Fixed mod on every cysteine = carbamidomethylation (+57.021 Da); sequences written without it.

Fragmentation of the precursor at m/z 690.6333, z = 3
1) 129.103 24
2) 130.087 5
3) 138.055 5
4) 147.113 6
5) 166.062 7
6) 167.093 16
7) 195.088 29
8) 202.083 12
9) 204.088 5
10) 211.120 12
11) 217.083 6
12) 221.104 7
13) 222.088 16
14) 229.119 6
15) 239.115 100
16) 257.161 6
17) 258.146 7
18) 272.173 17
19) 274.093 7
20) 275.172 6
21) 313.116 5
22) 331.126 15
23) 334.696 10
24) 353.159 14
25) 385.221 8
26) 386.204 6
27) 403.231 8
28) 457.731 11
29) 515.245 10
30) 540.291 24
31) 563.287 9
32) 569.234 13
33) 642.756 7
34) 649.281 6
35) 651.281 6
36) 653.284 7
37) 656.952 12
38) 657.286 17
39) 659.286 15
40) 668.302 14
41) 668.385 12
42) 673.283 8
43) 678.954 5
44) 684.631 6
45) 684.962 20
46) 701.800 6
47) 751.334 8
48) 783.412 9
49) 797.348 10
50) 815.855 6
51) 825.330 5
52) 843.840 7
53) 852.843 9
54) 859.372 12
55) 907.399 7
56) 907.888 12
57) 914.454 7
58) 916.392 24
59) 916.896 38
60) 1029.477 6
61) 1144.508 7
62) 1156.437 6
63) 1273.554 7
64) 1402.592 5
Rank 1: THNSEVEEDDMDKHQQK - confident
Calculated mass: 2068.8756 Da | Precursor error: +1.2 ppm | Explained intensity: 76% | Backbone bonds with an ion: 16 of 16 | From protein: Protein jagged-1 (JAG1, P78504) | Measured neutral mass: 2068.878 Da
Labelled peaks: 129.103 [y1-H2O], 130.087 [y1-NH3], 147.113 [y1], 202.083 [NS internal], 211.120 [a2], 217.083 [SE internal], 221.104 [b2-H2O], 229.119 [EV internal], 239.115 [b2], 257.161 [y2-H2O], 258.146 [y2-NH3], 275.172 [y2], 313.116 [NSE-H2O internal], 331.126 [NSE internal], 334.696 [y5++], 353.159 [b3], 385.221 [y3-H2O], 386.204 [y3-NH3], 403.231 [y3], 457.731 [y7++], 515.245 [y8++], 540.291 [y4], 569.234 [b5], 651.281 [b6-NH3], 656.952 [y16+++], 657.286 [y16+++ iso1], 668.302 [b6], 668.385 [y5], 684.631 [prec-H2O+++], 684.962 [prec-NH3+++], 701.800 [y11++], 751.334 [y12++], 783.412 [y6], 797.348 [b7], 815.855 [y13++], 825.330 [b14-H2O++], 859.372 [y14++], 907.888 [y15-NH3++], 914.454 [y7], 916.392 [y15++], 916.896 [y15++ iso1], 1029.477 [y8], 1144.508 [y9], 1156.437 [b10], 1273.554 [y10], 1402.592 [y11]

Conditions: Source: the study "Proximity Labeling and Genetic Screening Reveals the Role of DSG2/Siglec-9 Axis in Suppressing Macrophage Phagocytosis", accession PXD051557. The sample was prepared from Homo sapiens. The sample: strain: A375 melanoma cell line; material: cells; extract: streptavidin enrichment of biotinylated proteins. Enzyme: trypsin. Setup: Q Exactive, HCD.